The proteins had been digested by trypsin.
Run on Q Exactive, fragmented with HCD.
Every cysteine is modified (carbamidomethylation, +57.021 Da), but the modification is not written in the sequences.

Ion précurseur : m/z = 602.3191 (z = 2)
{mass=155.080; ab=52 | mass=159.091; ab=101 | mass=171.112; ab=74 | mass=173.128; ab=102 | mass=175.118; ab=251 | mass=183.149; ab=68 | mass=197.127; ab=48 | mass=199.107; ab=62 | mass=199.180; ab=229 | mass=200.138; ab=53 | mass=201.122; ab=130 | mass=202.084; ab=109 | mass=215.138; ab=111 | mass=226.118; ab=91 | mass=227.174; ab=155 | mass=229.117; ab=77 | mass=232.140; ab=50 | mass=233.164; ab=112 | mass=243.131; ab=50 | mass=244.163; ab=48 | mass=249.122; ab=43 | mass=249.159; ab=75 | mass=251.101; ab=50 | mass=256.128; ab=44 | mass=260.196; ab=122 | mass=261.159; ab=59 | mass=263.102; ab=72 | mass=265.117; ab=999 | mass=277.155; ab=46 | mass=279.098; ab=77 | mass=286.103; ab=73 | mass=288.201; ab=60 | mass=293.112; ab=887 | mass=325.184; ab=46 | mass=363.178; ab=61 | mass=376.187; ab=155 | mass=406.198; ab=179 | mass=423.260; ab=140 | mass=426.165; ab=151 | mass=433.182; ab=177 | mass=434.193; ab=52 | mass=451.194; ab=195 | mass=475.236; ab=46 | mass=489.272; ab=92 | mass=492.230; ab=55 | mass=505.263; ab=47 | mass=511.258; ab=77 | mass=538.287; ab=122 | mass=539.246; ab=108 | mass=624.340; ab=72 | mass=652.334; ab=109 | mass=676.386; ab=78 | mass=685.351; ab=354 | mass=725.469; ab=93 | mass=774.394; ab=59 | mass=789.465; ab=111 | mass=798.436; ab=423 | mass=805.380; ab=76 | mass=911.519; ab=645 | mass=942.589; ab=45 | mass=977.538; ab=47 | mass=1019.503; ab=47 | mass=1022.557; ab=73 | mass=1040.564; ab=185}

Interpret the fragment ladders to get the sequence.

The precursor, m/z 602.3191 with charge state 2+, has neutral mass 1202.624 Da.

y series read C-terminus first; origin at water plus a proton (19.018):
y2 260.196: +241.178 = a gap that may be K + L/I (this step gives no order)
y3 423.260: +163.064 = Y
y4 538.287: +115.027 = D
y5 685.351: +147.064 = F
y6 798.436: +113.085 = L/I
y7 911.519: +113.083 = L/I
y8 1040.564: +129.045 = E
Gap from the last y ion to MH+: 163.07 = Y

From the N-terminus, the b series, with one proton (1.007) as its origin:
b2 293.112: +292.105 = a gap that may be E + Y (this step gives no order)
b3 406.198: +113.086 = L/I

The steps fix YELLFDY<gap 241.178>, where a mass stands for residues that they leave open. Read L as L or I.

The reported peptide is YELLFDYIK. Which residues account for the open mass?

241.178: IK, 241.179 by calculation
Total: 1202.622 Da calculated, 1202.624 Da from the precursor.

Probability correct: 99%
Fragment annotation:
- 199.180: internal-LL-CO
- 215.138: internal-EL-CO
- 227.174: internal-LL
- 233.164: internal-LF-CO
- 243.131: internal-EL
- 249.159: internal-YI-CO
- 251.101: internal-DY-CO
- 260.196: y2
- 261.159: internal-LF
- 263.102: internal-FD
- 265.117: a2
- 277.155: internal-YI
- 279.098: internal-DY
- 293.112: b2
- 376.187: internal-LFD
- 406.198: b3
- 423.260: y3
- 426.165: internal-FDY
- 489.272: internal-LLFD
- 538.287: y4
- 539.246: internal-LFDY
- 685.351: y5
- 798.436: y6
- 911.519: y7
- 1022.557: y8-H2O
- 1040.564: y8